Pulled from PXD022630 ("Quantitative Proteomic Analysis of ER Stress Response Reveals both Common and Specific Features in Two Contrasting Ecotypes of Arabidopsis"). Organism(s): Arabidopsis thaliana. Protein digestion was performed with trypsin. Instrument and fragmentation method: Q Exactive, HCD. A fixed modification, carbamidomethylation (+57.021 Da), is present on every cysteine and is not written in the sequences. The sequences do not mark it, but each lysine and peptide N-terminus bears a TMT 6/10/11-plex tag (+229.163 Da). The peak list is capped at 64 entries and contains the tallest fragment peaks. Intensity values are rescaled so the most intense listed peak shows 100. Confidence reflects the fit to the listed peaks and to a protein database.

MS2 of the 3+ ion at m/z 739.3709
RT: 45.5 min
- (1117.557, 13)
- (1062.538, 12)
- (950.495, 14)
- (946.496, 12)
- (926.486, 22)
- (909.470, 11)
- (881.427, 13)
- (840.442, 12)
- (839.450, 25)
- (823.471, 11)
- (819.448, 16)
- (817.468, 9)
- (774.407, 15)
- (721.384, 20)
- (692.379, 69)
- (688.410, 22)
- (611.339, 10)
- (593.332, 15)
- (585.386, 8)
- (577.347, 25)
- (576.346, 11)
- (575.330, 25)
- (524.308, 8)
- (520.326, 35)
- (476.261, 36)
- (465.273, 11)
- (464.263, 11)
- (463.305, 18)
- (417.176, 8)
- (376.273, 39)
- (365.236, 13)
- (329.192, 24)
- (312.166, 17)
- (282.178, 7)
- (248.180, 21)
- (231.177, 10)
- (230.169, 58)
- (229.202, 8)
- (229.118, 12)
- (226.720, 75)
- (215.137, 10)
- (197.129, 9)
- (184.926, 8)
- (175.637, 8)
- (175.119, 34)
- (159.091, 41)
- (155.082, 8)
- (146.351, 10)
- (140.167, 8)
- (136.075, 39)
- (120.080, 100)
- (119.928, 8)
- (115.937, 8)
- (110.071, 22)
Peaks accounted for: {"120.080": "F immonium", "692.379": "b4", "230.169": "tag ion", "476.261": "y4", "175.119": "y1", "577.347": "b3", "575.330": "y5", "839.450": "b5", "329.192": "y3", "926.486": "b6", "688.410": "y6", "312.166": "y3-NH3", "946.496": "y8", "840.442": "b5 iso1", "464.263": "b2", "817.468": "y7"}
Potential peptides:
#1 SFLDFSTQDEEIVFPGR: 0.99
PTMs: only the fixed ones
Formula: C98[13C]4H151N22[15N]O32
Calculated monoisotopic mass: 2215.1000 Da
Share of listed intensity explained: 45%
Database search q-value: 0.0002
Observed mass: 2215.091 Da
Order not fixed by the main ion series: S1-F2, T7-D9, P15-G16